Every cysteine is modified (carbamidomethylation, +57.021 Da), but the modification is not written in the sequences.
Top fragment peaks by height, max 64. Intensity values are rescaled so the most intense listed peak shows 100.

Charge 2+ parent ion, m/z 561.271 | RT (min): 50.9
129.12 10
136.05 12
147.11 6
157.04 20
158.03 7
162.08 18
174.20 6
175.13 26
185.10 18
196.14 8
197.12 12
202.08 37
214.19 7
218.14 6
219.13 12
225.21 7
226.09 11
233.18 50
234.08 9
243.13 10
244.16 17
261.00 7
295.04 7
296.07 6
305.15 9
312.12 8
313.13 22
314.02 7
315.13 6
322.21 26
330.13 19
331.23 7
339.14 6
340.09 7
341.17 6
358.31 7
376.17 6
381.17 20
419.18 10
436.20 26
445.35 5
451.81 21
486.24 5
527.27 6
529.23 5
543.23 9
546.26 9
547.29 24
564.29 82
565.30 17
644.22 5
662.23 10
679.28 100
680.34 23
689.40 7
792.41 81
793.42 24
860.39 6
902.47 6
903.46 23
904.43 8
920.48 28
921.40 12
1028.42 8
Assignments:
175.13,y1
322.21,y2
436.20,y3
564.29,y4
679.28,y5
340.09,y5++
792.41,y6
920.48,y7
202.08,b2
330.13,b3
157.04,y1-H2O
305.15,y2-NH3
419.18,y3-NH3
546.26,y4-H2O
547.29,y4-NH3
902.47,y7-H2O
903.46,y7-NH3
185.10,b2-NH3
312.12,b3-H2O
313.13,b3-NH3
174.20,a2
565.30,y4 iso1
680.34,y5 iso1
793.42,y6 iso1
904.43,y7-NH3 iso1
921.40,y7 iso1
Ranked matches:
#1 SNQLDQNFR | 99%
Mods: none
Calculated monoisotopic mass: 1120.5261 Da
Explained intensity: 64%
Bonds covered: 7 of 8
Source protein: Cupin type-1 domain-containing protein (LOC101252924, A0A3Q7I4W4)
Residues: 193-201
Neutral mass: 1120.527 Da

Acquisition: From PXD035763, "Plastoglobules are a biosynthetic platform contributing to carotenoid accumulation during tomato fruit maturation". Biological source: Solanum lycopersicum. Plastoglobules were isolated from chloroplasts of mature green tomato fruit and chromoplasts of ripe red fruit. Their proteomes were compared to test whether chromoplast plastoglobules act as a carotenoid biosynthesis platform. Two independent biological replicates were analysed per plastid type. Experimental condition: strain: Micro-Tom; material: fruit plastoglobules. Digested with trypsin. What were the spectra measured on? Orbitrap Exploris 480. Fragment masses are of low resolution, good to about 0.5 m/z.